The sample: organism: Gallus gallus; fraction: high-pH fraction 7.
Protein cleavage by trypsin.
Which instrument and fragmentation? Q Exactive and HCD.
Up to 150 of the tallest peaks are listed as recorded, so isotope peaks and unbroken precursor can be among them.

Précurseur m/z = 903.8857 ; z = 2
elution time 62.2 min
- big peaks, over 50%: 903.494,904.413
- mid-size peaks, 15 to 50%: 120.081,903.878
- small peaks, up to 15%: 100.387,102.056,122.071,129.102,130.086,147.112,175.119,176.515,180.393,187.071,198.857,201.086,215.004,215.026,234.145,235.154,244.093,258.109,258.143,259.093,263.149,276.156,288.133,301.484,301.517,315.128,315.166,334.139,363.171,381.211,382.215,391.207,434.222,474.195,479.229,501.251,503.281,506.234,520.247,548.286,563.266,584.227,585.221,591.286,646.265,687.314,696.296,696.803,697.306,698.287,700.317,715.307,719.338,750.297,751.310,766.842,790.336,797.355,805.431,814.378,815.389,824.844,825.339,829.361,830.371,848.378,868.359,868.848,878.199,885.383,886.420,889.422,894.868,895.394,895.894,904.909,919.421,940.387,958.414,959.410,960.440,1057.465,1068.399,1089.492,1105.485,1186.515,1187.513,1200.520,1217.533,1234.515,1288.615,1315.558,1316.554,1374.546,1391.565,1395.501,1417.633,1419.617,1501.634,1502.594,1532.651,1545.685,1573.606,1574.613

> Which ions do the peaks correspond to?
147.112 = y1; 234.145 = y2; 434.222 = y4; 563.266 = y5; 700.317 = y6; 829.361 = y7; 958.414 = y8; 1057.465 = y9; 1186.515 = y10; 1315.558 = y11; 1501.634 = y13; 751.310 = y13^2+; 824.844 = y14^2+; 868.359 = y15^2+; 363.171 = b4; 750.297 = b7; 1573.606 = b14; 129.102 = y1-H2O; 130.086 = y1-NH3; 940.387 = y8-H2O; 520.247 = y9-H2O^2+; 288.133 = b3-H2O; 474.195 = b5-H2O; 894.868 = prec-H2O^2+; 903.878 = prec^2+; 334.139 = FGE internal; 102.056 = immonium E; 120.081 = immonium F; 825.339 = y14^2+ isotope; 830.371 = y7 isotope; 959.410 = y8 isotope; 1187.513 = y10 isotope; 1316.554 = y11 isotope; 1574.613 = b14 isotope

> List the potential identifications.
ASFGEEEVEEHEAESK
Match confidence: firm, 99%
Runners-up: none

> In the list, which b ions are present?
b4, b7 and b14.

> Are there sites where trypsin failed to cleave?
No missed cleavages.

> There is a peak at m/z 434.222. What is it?
m/z 434.222: y4, the last 4 residues (AESK), charge 1+.

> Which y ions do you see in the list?
y1, y2, y4, y5, y6, y7, y8, y9, y10, y11, y13, y14 and y15.